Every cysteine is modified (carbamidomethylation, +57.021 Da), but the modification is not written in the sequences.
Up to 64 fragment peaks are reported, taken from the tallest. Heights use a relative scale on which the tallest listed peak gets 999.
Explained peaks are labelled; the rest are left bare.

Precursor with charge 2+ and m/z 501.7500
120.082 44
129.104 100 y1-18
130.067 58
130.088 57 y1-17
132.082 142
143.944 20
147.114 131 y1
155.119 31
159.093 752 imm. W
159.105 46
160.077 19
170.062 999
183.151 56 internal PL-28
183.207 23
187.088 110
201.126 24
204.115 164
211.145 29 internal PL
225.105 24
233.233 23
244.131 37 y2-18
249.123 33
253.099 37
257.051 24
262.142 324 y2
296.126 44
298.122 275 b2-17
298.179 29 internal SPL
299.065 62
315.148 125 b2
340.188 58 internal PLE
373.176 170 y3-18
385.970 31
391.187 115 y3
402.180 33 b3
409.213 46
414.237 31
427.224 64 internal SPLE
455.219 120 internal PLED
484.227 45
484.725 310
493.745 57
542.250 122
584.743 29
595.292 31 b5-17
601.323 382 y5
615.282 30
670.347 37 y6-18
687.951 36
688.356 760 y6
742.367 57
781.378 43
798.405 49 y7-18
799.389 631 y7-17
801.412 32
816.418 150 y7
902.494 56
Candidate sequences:
* WQSPLEDK	almost certain
PTMs: none
Calculated monoisotopic mass: 1001.4818 Da
Error: +3.6 ppm
Share of listed intensity explained: 61%
Species: Homo sapiens
Residues whose order the peaks leave open: P4-L5

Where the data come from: The biological source of the sample is Homo sapiens. Cleavage enzyme: trypsin. Fragmentation = HCD.